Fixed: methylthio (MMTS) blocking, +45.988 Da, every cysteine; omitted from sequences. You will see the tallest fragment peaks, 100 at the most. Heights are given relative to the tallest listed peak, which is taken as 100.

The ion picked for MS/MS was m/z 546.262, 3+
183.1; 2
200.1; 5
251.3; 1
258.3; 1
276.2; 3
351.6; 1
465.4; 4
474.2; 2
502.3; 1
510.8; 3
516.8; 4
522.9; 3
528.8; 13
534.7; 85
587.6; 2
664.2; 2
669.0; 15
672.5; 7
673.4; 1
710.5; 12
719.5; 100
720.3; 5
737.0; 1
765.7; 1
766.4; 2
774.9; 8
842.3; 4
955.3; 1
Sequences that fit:
1) AQTYEDIDKAPEEK 0.99
Formula: C70H109N17O28; Matched intensity: 50%; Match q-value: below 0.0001; Protein match: Elongation factor Tu (BEMITA_LOCUS9145, A0A9P0F3I3); Protein positions: 96-109; Protein's organism: Bemisia tabaci; Neutral mass: 1635.764 Da
Peak labels:
y12++ 719.5
y11++ 669.0
y12-H2O++ 710.5
b12-H2O++ 672.5
b2+ 200.1
y8++ 465.4
y2+ 276.2

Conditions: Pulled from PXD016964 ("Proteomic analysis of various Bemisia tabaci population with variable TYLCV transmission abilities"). The sample material stems from Bemisia tabaci. Sample details: material: whole adult insects; medium: cotton seedlings. Protein digestion was performed with trypsin. Data acquired on LTQ Orbitrap Velos. MS2 resolution: low (0.5 m/z tolerance).